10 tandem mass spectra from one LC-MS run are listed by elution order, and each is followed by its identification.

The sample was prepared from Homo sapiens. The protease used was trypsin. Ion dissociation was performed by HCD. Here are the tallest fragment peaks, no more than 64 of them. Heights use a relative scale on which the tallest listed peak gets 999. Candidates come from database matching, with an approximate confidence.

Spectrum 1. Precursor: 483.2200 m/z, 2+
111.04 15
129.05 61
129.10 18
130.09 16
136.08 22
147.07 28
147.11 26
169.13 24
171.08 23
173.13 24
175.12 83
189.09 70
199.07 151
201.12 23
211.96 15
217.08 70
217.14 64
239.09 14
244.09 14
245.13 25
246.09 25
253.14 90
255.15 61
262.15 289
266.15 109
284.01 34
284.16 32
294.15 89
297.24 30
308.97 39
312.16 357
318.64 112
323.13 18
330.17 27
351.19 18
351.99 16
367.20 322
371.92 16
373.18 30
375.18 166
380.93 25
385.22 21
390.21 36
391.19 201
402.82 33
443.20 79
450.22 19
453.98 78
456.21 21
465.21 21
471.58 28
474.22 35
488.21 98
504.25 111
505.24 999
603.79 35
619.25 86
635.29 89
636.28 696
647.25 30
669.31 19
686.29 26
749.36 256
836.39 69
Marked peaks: 175.12 [y1 +R] | 262.15 [y2 +S] | 391.19 [y3 +Q[Deamidated]] | 505.24 [y4 +N] | 636.28 [y5 +M] | 318.64 [y5^2] | 749.36 [y6 +L] | 375.18 [y6^2] | 836.39 [y7 +S] | 217.08 [b2 +ES] | 330.17 [b3 +L] | 373.18 [y3-H2O] | 488.21 [y4-NH3] | 619.25 [y5-NH3] | 199.07 [b2-H2O] | 312.16 [b3-H2O] | 443.20 [b4-H2O] | 686.29 [b6-H2O] | 189.09 [a2] | 474.22 [precursor-H2O^2] | 173.13 [SL-CO internal] | 201.12 [SL internal] | 217.14 [LM-CO internal] | 245.13 [LM internal] | 246.09 [MN internal]
Sequence: ESLMNQ[Deamidated]SR, very likely, 90%; or ESLMN[Deamidated]QSR, long shot, 5%
The site of the modification is ambiguous.
Monoisotopic mass: 964.4284 Da | Cleavages seen: 7 of 7 | Protein: COMM domain-containing protein 1 (COMMD1, Q8N668) | Species: Homo sapiens | Precursor neutral mass: 964.425 Da

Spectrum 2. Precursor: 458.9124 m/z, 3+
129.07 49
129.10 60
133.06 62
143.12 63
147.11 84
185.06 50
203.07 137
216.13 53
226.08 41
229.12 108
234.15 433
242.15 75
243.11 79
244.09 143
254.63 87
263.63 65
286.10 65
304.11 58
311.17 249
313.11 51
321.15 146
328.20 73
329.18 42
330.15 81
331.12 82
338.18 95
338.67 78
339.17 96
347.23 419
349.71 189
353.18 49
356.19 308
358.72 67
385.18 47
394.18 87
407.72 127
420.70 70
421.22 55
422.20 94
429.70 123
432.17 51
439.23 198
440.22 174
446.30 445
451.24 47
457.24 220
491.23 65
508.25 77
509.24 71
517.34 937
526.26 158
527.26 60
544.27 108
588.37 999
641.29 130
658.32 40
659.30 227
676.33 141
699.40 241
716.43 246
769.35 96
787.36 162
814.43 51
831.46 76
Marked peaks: 147.11 [y1 +K] | 234.15 [y2 +S] | 347.23 [y3 +I] | 446.30 [y4 +V] | 517.34 [y5 +A] | 588.37 [y6 +A] | 716.43 [y7 +Q] | 358.72 [y7^2] | 831.46 [y8 +D] | 243.11 [b3 +QGG] | 356.19 [b4 +I] | 457.24 [b5 +T] | 544.27 [b6 +S] | 659.30 [b7 +D] | 787.36 [b8 +Q] | 129.10 [y1-H2O] | 216.13 [y2-H2O] | 699.40 [y7-NH3] | 349.71 [y7-H2O^2] | 814.43 [y8-NH3] | 407.72 [y8-NH3^2] | 451.24 [y9-NH3^2] | 226.08 [b3-NH3] | 338.18 [b4-H2O] | 339.17 [b4-NH3] | 439.23 [b5-H2O] | 440.22 [b5-NH3] | 526.26 [b6-H2O] | 641.29 [b7-H2O] | 769.35 [b8-H2O] | 328.20 [a4] | 185.06 [SD-H2O internal] | 203.07 [SD internal] | 242.15 [AAV internal] | 244.09 [DQ internal] | 286.10 [TSD-H2O internal] | 304.11 [TSD internal] | 313.11 [SDQ-H2O internal] | 329.18 [GGIT internal] | 331.12 [SDQ internal] | 432.17 [TSDQ internal]
Sequence: QGGITSDQAAVISK, near certain, 99%
Monoisotopic mass: 1373.7151 Da | Cleavages seen: 11 of 13 | Protein: COMM domain-containing protein 1 (COMMD1, Q8N668) | Species: Homo sapiens | Precursor neutral mass: 1373.715 Da

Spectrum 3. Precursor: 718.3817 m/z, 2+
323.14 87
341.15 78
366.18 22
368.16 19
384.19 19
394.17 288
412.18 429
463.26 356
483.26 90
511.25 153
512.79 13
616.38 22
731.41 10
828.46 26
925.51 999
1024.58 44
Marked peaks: 616.38 [y5] | 731.41 [y6 +D] | 828.46 [y7 +P] | 925.51 [y8 +P] | 463.26 [y8^2] | 1024.58 [y9 +V] | 512.79 [y9^2] | 341.15 [b4] | 412.18 [b5 +A] | 511.25 [b6 +V] | 323.14 [b4-H2O] | 394.17 [b5-H2O] | 384.19 [a5] | 483.26 [a6]
Sequence: [Gln->pyro-Glu]-QAGTAVPPDVQTLR, very likely, 90%
Monoisotopic mass: 1434.7467 Da | Cleavages seen: 6 of 13 | Protein: Coiled-coil domain-containing protein 22 (CCDC22, O60826) | Species: Homo sapiens | Precursor neutral mass: 1434.749 Da

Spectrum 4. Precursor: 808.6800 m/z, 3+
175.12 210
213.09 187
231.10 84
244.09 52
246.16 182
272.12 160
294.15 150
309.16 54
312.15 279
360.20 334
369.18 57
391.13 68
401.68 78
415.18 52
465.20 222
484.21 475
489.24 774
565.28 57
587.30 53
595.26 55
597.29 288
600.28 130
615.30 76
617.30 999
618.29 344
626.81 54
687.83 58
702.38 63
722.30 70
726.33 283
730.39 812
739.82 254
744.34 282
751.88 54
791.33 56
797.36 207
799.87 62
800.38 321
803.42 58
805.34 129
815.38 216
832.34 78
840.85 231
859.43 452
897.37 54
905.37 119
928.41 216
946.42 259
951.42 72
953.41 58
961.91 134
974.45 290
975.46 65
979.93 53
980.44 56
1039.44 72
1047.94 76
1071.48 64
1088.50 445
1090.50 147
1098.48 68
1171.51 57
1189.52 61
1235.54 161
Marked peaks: 175.12 [y1 +R] | 246.16 [y2 +A] | 360.20 [y3 +N] | 489.24 [y4 +E] | 617.30 [y5 +Q] | 309.16 [y5^2] | 730.39 [y6 +L] | 859.43 [y7 +E] | 974.45 [y8 +D] | 1088.50 [y9 +N] | 1235.54 [y10 +M[Oxidation]] | 739.82 [y12^2 +NE] | 805.34 [y13^2 +M] | 840.85 [y14^2 +A] | 905.37 [y15^2 +E] | 961.91 [y16^2 +L] | 1047.94 [y18^2 +GD] | 231.10 [b2 +ET] | 615.30 [b6] | 744.34 [b7 +E] | 815.38 [b8 +A] | 946.42 [b9 +M] | 1189.52 [b11 +NE] | 600.28 [y5-NH3] | 1071.48 [y9-NH3] | 832.34 [y14-NH3^2] | 953.41 [y16-NH3^2] | 1039.44 [y18-NH3^2] | 213.09 [b2-H2O] | 312.15 [b3-H2O] | 369.18 [b4-H2O] | 484.21 [b5-H2O] | 597.29 [b6-H2O] | 726.33 [b7-H2O] | 797.36 [b8-H2O] | 928.41 [b9-H2O] | 1171.51 [b11-H2O] | 587.30 [a6] | 244.09 [NE internal] | 272.12 [VGD internal] | 391.13 [NEM[Oxidation] internal] | 415.18 [GDLE internal]
Sequence: ETVGDLEAMNEM[Oxidation]NDELQENAR, near certain, 99%
Monoisotopic mass: 2423.0217 Da | Cleavages seen: 17 of 20 | Protein: Dynactin subunit 1 (DCTN1, Q14203) | Species: Homo sapiens | Precursor neutral mass: 2423.018 Da

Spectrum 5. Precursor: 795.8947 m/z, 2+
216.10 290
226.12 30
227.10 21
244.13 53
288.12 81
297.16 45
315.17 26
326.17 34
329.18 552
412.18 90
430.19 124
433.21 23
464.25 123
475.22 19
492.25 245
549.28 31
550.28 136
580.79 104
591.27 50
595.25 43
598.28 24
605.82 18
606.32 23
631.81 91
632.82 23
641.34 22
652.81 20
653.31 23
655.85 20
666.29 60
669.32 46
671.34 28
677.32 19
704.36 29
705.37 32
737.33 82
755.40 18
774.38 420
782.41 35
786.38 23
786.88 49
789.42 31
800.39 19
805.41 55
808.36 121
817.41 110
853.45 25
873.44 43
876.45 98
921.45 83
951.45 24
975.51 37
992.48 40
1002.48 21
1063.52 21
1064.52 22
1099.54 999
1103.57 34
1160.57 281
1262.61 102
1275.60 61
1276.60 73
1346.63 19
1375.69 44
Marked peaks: 677.32 [y5] | 774.38 [y6 +P] | 873.44 [y7 +V] | 1002.48 [y8 +E] | 1099.54 [y9 +P] | 550.28 [y9^2] | 1262.61 [y10 +Y] | 631.81 [y10^2] | 1375.69 [y11 +L] | 216.10 [b2 +SQ] | 329.18 [b3 +L] | 492.25 [b4 +Y] | 817.41 [b7 +PEV] | 475.22 [b4-NH3] | 800.39 [b7-NH3] | 464.25 [a4] | 789.42 [a7] | 786.88 [precursor-H2O^2] | 227.10 [PE internal] | 326.17 [PEV internal]
Sequence: SQLYPEVPPEEFR, near certain, 99%
Monoisotopic mass: 1589.7726 Da | Cleavages seen: 7 of 12 | Protein: COMM domain-containing protein 1 (COMMD1, Q8N668) | Species: Homo sapiens | Precursor neutral mass: 1589.775 Da

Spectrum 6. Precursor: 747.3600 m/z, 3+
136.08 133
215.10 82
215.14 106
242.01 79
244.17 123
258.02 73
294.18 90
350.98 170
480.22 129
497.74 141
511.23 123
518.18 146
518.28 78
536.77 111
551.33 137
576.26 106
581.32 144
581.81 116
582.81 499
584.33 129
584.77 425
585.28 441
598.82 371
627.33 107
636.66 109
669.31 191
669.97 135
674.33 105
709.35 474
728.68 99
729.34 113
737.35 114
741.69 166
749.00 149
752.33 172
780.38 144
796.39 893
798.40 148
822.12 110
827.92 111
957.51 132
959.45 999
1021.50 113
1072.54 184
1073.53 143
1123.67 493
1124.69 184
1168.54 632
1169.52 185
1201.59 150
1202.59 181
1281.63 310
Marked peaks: 294.18 [y2 +FK] | 709.35 [y7] | 796.39 [y8 +S] | 959.45 [y9 +Y] | 480.22 [y9^2] | 1072.54 [y10 +I] | 536.77 [y10^2] | 1201.59 [y11 +E] | 215.14 [b2 +LT] | 1168.54 [b10] | 584.77 [b10^2] | 1281.63 [b11 +I] | 1021.50 [b9-H2O] | 576.26 [b10-NH3^2] | 741.69 [precursor-NH3^3] | 136.08 [Y immonium] | 585.28 [b10^2+i] | 1202.59 [y11+i]
Sequence: LTHQNMNSIEIYSGDGSVFK, very likely, 90%
Monoisotopic mass: 2239.0579 Da | Cleavages seen: 7 of 19 | Protein: Uncharacterized protein C5orf34 (C5orf34, Q96MH7) | Species: Homo sapiens | Precursor neutral mass: 2239.058 Da

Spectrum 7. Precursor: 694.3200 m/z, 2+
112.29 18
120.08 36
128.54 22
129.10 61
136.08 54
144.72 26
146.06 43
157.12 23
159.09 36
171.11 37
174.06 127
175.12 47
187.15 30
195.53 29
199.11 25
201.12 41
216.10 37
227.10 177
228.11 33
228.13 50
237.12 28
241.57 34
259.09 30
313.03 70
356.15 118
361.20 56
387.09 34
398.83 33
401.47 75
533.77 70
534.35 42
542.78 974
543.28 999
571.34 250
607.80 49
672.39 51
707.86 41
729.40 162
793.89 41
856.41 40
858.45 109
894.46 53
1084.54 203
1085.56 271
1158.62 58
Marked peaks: 175.12 [y1 +R] | 361.20 [y2 +W] | 571.34 [y4 +PL] | 672.39 [y5 +T] | 729.40 [y6 +G] | 858.45 [y7 +E] | 1084.54 [y9 +PE] | 542.78 [y9^2] | 533.77 [y9-H2O^2] | 171.11 [TP-CO internal] | 199.11 [TP internal] | 227.10 [EP internal] | 259.09 [EE internal] | 356.15 [EPE internal] | 159.09 [W immonium] | 543.28 [y9^2+i]
Sequence: [Carbamyl]-MEPEEGTPLWR, near certain, 99%
Monoisotopic mass: 1386.6238 Da | Cleavages seen: 7 of 10 | Protein: COMM domain-containing protein 8 (COMMD8, Q9NX08) | Species: Homo sapiens | Precursor neutral mass: 1386.625 Da

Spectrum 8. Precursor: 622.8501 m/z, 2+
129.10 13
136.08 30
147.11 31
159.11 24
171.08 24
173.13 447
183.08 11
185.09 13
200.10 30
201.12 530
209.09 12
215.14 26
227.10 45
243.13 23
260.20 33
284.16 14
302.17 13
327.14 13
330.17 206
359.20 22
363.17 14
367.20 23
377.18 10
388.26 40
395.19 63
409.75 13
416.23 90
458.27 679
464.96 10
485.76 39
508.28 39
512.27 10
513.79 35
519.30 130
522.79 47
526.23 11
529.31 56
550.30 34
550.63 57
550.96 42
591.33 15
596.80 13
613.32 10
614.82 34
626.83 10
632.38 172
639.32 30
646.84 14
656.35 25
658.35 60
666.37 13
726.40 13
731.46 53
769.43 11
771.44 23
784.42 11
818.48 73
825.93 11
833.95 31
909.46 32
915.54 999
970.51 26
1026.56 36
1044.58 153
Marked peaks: 147.11 [y1 +K] | 260.20 [y2 +L] | 388.26 [y3 +Q] | 519.30 [y4 +M] | 632.38 [y5 +L] | 731.46 [y6 +V] | 818.48 [y7 +S] | 409.75 [y7^2] | 915.54 [y8 +P] | 458.27 [y8^2] | 1044.58 [y9 +Q[Deamidated]] | 522.79 [y9^2] | 201.12 [b2 +SL] | 330.17 [b3 +Q[Deamidated]] | 613.32 [b6 +PSV] | 129.10 [y1-H2O] | 1026.56 [y9-H2O] | 513.79 [y9-H2O^2] | 173.13 [a2] | 302.17 [a3] | 185.09 [PS internal] | 215.14 [LQ[Deamidated]-CO internal] | 227.10 [Q[Deamidated]P internal] | 243.13 [LQ[Deamidated] internal] | 284.16 [PSV internal]
Sequence: SLQ[Deamidated]PSVLMQLK, near certain, 99%
Monoisotopic mass: 1243.6846 Da | Cleavages seen: 9 of 10 | Protein: COMM domain-containing protein 5 (COMMD5, Q9GZQ3) | Species: Homo sapiens | Precursor neutral mass: 1243.686 Da

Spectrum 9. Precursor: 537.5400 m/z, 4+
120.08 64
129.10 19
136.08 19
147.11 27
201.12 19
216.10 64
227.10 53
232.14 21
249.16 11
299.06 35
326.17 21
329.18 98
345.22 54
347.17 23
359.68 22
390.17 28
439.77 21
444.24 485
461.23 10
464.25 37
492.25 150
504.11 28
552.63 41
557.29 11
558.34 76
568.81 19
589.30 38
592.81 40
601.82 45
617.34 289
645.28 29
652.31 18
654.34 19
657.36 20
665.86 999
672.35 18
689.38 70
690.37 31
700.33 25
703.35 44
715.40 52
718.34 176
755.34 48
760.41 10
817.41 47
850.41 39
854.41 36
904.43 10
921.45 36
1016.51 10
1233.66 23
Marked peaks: 147.11 [y1 +K] | 439.77 [y7^2] | 568.81 [y9^2 +EE] | 1233.66 [y10 +P] | 617.34 [y10^2] | 665.86 [y11^2 +P] | 444.24 [y11^3] | 715.40 [y12^2 +V] | 552.63 [y14^3 +PE] | 216.10 [b2 +SQ] | 329.18 [b3 +L] | 492.25 [b4 +Y] | 589.30 [b5 +P] | 718.34 [b6 +E] | 817.41 [b7 +V] | 129.10 [y1-H2O] | 201.12 [y2-NH3] | 700.33 [b6-H2O] | 464.25 [a4] | 227.10 [PE internal] | 326.17 [PEV internal] | 390.17 [YPE internal] | 120.08 [F immonium] | 136.08 [Y immonium]
Sequence: SQLYPEVPPEEFRPFLAK, very likely, 90%
Monoisotopic mass: 2146.1099 Da | Cleavages seen: 10 of 17 | Protein: COMM domain-containing protein 1 (COMMD1, Q8N668) | Species: Homo sapiens | Precursor neutral mass: 2146.131 Da

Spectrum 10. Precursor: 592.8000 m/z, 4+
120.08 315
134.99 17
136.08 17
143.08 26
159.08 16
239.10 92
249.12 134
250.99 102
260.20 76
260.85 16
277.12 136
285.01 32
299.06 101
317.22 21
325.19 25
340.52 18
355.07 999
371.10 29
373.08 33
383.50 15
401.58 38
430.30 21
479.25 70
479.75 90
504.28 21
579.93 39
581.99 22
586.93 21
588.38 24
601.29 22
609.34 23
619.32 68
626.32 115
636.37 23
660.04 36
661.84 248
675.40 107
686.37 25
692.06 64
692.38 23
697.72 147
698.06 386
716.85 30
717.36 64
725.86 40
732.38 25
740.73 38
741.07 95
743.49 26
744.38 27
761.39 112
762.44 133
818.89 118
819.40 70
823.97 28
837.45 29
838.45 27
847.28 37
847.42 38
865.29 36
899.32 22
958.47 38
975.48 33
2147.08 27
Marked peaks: 260.20 [y2 +LK] | 609.34 [y5 +HPD] | 837.45 [y7 +LD] | 504.28 [y9^2 +AV] | 626.32 [y11^2 +DE] | 661.84 [y12^2 +A] | 725.86 [y13^2 +Q] | 761.39 [y14^2 +A] | 818.89 [y15^2 +D] | 975.48 [y18^2 +SLL] | 143.08 [b2 +AA] | 619.32 [b6] | 732.38 [b7 +L] | 847.42 [b8 +D] | 716.85 [y13-H2O^2] | 717.36 [y13-NH3^2] | 601.29 [b6-H2O] | 120.08 [F immonium]
Sequence: AAFQ[Deamidated]SLLDAQADEAVLDHPDLK, near certain, 98%
Monoisotopic mass: 2367.1594 Da | Cleavages seen: 12 of 21 | Protein: COMM domain-containing protein 3 (COMMD3, Q9UBI1) | Species: Homo sapiens | Precursor neutral mass: 2367.171 Da